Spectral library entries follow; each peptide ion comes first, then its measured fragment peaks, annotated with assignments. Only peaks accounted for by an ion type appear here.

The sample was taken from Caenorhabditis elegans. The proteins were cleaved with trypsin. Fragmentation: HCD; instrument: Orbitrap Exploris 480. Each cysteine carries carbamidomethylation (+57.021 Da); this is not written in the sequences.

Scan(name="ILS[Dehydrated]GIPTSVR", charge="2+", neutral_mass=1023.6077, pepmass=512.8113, mz_array=np.array([175.118,199.180,227.174,240.133,280.162,296.195,325.221,353.216,361.215,399.725,438.305,456.266,462.264,466.300,541.307,542.295,559.316,672.402,729.419,798.442,911.525]), intensity_array=np.array([5,6,4,11,17,1,10,24,2,3,19,12,3,12,4,3,100,5,2,10,17]), annotation=["y1+","a2+","b2+","internal-LS[Dehydrated]G","y5++","b3+","a4+","b4+","y3+","y8++","a5+","y9++","y4+","b5+","y5-H2O+","y5-NH3+","y5+","y6+","y7+","y8+","y9+"])
Confidence: very likely, 90%

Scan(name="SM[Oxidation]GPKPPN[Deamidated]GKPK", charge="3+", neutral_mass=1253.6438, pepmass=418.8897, mz_array=np.array([129.101,171.076,226.155,235.072,244.164,283.174,369.713,429.282,433.754,510.793,544.305,641.361,738.415]), intensity_array=np.array([100,29,20,12,26,21,21,24,13,42,26,21,57]), annotation=["y1-H2O+","b2-CH4SO+","y2-H2O+","b2+","y2+","internal-GPK","y7++","y4+","y8++","y10++","y5+","y6+","y7+"])
Confidence: near certain, 98%

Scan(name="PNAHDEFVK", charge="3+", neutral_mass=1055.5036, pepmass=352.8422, mz_array=np.array([120.080,129.102,130.086,147.112,209.102,210.602,212.102,245.075,246.180,253.092,268.115,319.166,332.637,346.839,387.689,393.249,420.197,423.212,471.714,472.212,480.231,522.285,535.225,637.316,664.264,774.378,783.336,811.326]), intensity_array=np.array([100,22,18,17,2,4,2,3,5,2,5,3,8,2,7,2,2,4,2,2,5,3,3,5,5,2,2,3]), annotation=["Imm-F","y1-H2O+","y1-NH3+","y1+","internal-AH","b4++","b2+","internal-DE","y2+","internal-HD","b5++","y5++","b6++","precursor-H2O+++","y6++","y3+","b4+","y7++","y8-NH3++","y8-NH3++ M+1","y8++","y4+","b5+","y5+","b6+","y6+","a7+","b7+"])
Confidence: near certain, 99%

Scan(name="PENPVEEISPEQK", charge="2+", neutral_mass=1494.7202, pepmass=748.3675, mz_array=np.array([129.102,199.107,227.101,341.144,501.265,537.264,588.295,959.456,1155.583,1269.632]), intensity_array=np.array([26,23,100,85,65,18,48,34,96,47]), annotation=["y1-H2O+","a2+","b2+","b3+","y4+","b5+","y5+","y8+","y10+","y11+"])
Confidence: near certain, 99%